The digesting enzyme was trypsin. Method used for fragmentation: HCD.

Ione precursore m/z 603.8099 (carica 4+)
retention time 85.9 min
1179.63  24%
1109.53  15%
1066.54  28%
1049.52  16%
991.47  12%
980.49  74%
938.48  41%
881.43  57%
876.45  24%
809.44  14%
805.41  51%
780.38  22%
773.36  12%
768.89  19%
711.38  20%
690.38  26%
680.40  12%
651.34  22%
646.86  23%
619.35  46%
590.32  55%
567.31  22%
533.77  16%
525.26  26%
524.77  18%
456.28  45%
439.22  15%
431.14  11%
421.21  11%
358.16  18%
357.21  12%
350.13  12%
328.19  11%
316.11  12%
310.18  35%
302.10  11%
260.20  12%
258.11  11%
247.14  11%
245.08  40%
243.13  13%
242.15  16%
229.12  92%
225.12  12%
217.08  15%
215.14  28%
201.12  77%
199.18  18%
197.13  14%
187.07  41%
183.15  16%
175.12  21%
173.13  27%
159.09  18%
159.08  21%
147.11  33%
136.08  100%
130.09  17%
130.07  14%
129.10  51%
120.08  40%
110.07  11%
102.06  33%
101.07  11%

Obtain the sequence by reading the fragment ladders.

Since the precursor at m/z 603.8099 has charge 4+, its neutral mass is 2411.210 Da.

The y-ion series, read from the C-terminus, with a start of 19.018 (water plus a proton):
y1 147.11: +128.09 = K
y2 310.18: +163.07 = Y
y3 439.22: +129.04 = E
y4 567.31: +128.09 = K
y5 680.40: +113.09 = L/I
y6 809.44: +129.04 = E
y7 938.48: +129.04 = E
y8 1066.54: +128.06 = Q
y9 1179.63: +113.09 = L/I
Going from the last y ion to the whole peptide (MH+): 1232.59 = residues not identified by this step

In the b series, reading runs from the N-terminus and begins at a proton (1.007):
b 357.21: +356.20 = residues not identified by this step
b 456.28: +99.07 = V
b 619.35: +163.07 = Y
b 690.38: +71.03 = A
b 805.41: +115.03 = D
b 876.45: +71.04 = A
b 991.47: +115.02 = D

Given the precursor mass, the b ion at 991.47 and the y ion at 1179.63 break bonds that are 242.13 apart: possibly E + L/I, or K + N (order not shown)

Partial sequence: (356.20 Da)VYADAD(242.13 Da)LQEELKEYK. Any L could be I.

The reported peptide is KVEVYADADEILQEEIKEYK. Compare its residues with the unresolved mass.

- KVE: calculated 356.206, observed 356.20
- EI: calculated 242.127, observed 242.13
The peptide's calculated mass is 2411.211 Da.

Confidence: confident, 99%
Peak annotations: 101.07 (immonium Q), 102.06 (immonium E), 129.10 (y1-H2O), 130.09 (y1-NH3), 136.08 (immonium Y), 147.11 (y1), 159.08 (internal AD-CO), 187.07 (internal AD), 201.12 (internal VE-CO), 215.14 (internal EI-CO), 217.08 (internal DE-CO), 225.12 (internal EI-H2O), 229.12 (internal VE), 242.15 (internal LQ), 243.13 (internal EI), 245.08 (internal DE), 258.11 (internal QE), 302.10 (internal DAD), 310.18 (y2), 316.11 (internal ADE), 328.19 (internal VEV), 350.13 (internal YAD), 357.21 (b3), 358.16 (internal DEI), 421.21 (y3-H2O), 431.14 (internal DADE), 439.22 (y3), 456.28 (b4), 524.77 (y8-H2O 2+), 525.26 (y8-NH3 2+), 533.77 (y8 2+), 567.31 (y4), 590.32 (y9 2+), 619.35 (b5), 646.86 (y10 2+), 680.40 (y5), 690.38 (b6), 711.38 (y11 2+), 768.89 (y12 2+), 805.41 (b7), 809.44 (y6), 876.45 (b8), 938.48 (y7), 991.47 (b9), 1049.52 (y8-NH3), 1066.54 (y8), 1179.63 (y9)